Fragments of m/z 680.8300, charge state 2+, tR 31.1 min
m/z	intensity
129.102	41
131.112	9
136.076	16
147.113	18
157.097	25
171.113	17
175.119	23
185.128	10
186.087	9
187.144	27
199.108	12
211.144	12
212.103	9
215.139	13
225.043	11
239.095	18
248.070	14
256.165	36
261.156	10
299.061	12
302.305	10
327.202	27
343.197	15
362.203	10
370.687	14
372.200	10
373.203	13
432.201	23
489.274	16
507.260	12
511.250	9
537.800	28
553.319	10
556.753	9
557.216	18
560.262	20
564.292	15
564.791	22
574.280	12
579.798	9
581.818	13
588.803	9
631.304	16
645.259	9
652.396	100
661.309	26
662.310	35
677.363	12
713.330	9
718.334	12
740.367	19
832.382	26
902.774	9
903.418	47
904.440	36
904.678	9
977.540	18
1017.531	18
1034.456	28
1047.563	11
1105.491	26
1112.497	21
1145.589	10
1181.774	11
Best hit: GVVAMANSGPDTNK
Confidence in the match: 99%
Precursor mass error: +0.1 ppm
Intensity explained: 29%
Protein match: Peptidyl-prolyl cis-trans isomerase (A0A0F7SK96)
Organism: Phaffia rhodozyma
Measured neutral mass: 1359.645 Da
Order taken from the database: G1-V2, P10-D11
Peak labels:
a2	129.10
y1	147.11
b2	157.10
b3	256.17
y2	261.16
b4	327.20
y3	362.20
y5	574.28
y6	631.30
b8-NH3	713.33
y7	718.33
y8	832.38
y9	903.42
y10	1034.46
y11	1105.49

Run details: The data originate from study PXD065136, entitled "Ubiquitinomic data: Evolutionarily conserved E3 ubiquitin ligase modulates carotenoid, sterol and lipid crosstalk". Sample origin: Phaffia rhodozyma. Sample details: strain: CBS 6938; material: cells; time: 12 h culture; extract: K-ε-GG ubiquitin remnant peptide enrichment. Protein digestion was performed with trypsin. Spectra were recorded on Q Exactive HF-X using HCD fragmentation.